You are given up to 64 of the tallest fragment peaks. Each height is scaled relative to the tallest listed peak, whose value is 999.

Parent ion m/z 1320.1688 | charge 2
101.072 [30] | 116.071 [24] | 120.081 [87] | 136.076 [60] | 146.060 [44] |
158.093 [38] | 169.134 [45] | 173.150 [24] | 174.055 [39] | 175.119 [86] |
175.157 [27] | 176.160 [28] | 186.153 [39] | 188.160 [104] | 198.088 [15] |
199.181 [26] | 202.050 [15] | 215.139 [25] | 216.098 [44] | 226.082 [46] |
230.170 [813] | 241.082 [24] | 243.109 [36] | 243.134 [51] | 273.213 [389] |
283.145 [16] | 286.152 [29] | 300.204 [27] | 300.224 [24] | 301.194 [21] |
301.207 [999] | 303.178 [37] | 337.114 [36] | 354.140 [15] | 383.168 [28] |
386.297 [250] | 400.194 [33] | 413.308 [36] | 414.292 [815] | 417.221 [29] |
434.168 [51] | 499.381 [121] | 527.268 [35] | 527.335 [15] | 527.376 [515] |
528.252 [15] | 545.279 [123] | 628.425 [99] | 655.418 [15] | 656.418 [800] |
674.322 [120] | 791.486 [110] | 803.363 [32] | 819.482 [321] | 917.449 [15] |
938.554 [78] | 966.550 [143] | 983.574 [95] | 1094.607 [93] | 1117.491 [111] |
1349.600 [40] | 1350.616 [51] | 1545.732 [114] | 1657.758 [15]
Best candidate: (tmt)-ALLEYFQPVSQW(diox)LEEQNQR
ID confidence: 85%
Lower-ranked matches: anything else, 15%
Elemental formula: C116[13C]4H180N29[15N]O37; Intensity explained: 88%; Bonds covered: 14 of 18; Neutral mass: 2638.323 Da; Order not shown by the fragments: P8-V9, S10-L13
Fragment assignments:
101.072 [30] immonium Q | 116.071 [24] unknown | 120.081 [87] immonium F | 136.076 [60] immonium Y | 146.060 [44] unknown |
158.093 [38] y1-17 | 169.134 [45] unknown | 173.150 [24] unknown | 174.055 [39] unknown | 175.119 [86] y1 |
175.157 [27] unknown | 176.160 [28] unknown | 186.153 [39] unknown | 188.160 [104] unknown | 198.088 [15] int SQ-18 |
199.181 [26] unknown | 202.050 [15] unknown | 215.139 [25] int LE-28 | 216.098 [44] int SQ | 226.082 [46] unknown |
230.170 [813] tag ion | 241.082 [24] unknown | 243.109 [36] int QN | 243.134 [51] int LE | 273.213 [389] a1 |
283.145 [16] unknown | 286.152 [29] y2-17 | 300.204 [27] unknown | 300.224 [24] unknown | 301.194 [21] unknown |
301.207 [999] b1 | 303.178 [37] y2 | 337.114 [36] unknown | 354.140 [15] unknown | 383.168 [28] unknown |
386.297 [250] a2 | 400.194 [33] y3-17 | 413.308 [36] unknown | 414.292 [815] b2 | 417.221 [29] y3 |
434.168 [51] int SQW(diox) | 499.381 [121] a3 | 527.268 [35] y4-18 | 527.335 [15] unknown | 527.376 [515] b3 |
528.252 [15] y4-17 | 545.279 [123] y4 | 628.425 [99] a4 | 655.418 [15] unknown | 656.418 [800] b4 |
674.322 [120] y5 | 791.486 [110] a5 | 803.363 [32] y6 | 819.482 [321] b5 | 917.449 [15] unknown |
938.554 [78] a6 | 966.550 [143] b6 | 983.574 [95] unknown | 1094.607 [93] b7 | 1117.491 [111] y8-17 |
1349.600 [40] y10 | 1350.616 [51] unknown | 1545.732 [114] y12 | 1657.758 [15] unknown

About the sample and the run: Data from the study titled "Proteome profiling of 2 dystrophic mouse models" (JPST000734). Derived from Mus musculus. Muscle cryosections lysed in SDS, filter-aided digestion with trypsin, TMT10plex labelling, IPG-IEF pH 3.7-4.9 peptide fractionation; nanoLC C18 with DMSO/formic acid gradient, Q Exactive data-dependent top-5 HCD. Sample details: strain: C57BL/6 background; material: tibialis anterior muscle; health: mixed: healthy and Duchenne muscular dystrophy models; time: 16 weeks of age; multiplexed genotypes: wild type, mdx, mdx52 (3 mice each); fraction: IEF fraction 36. enzyme=trypsin. These are HCD spectra acquired on Q Exactive.